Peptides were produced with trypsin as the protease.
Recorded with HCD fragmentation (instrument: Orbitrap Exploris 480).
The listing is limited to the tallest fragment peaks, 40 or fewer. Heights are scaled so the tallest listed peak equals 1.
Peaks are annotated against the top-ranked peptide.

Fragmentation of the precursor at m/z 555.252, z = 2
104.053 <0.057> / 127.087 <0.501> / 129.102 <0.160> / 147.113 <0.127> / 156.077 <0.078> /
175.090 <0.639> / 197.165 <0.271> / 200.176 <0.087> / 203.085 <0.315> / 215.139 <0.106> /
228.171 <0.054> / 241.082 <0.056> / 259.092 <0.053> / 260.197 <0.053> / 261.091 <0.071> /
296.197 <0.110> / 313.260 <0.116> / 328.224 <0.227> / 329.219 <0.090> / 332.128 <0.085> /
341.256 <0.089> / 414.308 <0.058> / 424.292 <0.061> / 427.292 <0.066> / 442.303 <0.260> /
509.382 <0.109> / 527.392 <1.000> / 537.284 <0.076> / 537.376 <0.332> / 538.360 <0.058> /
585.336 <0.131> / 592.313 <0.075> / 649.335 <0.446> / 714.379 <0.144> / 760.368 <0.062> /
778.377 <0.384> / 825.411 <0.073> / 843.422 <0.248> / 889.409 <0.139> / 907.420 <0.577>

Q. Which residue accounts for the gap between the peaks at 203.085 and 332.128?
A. A gap of 129.043 fits glutamate (E), residue mass 129.043.

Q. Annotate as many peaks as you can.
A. {"Imm-M": 104.053, "y1-H2O": 129.102, "y1": 147.113, "a2": 175.090, "b2": 203.085, "y2": 260.197, "b3": 332.128, "y6-CH4SO": 585.336, "y5": 592.313, "y6": 649.335, "y7-CH4SO": 714.379, "y7-H2O": 760.368, "y7": 778.377, "y8-CH4SO": 843.422, "y8-H2O": 889.409, "y8": 907.420}

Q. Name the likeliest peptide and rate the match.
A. AMEEGGM(ox)QIK (0.99)

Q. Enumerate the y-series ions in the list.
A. y1, y2, y5, y6, y7 and y8.

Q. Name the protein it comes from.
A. Uncharacterized protein (SAMN02745218_01506, A0A1M4Z2Q6, Desulfofundulus australicus), residues 56 to 65.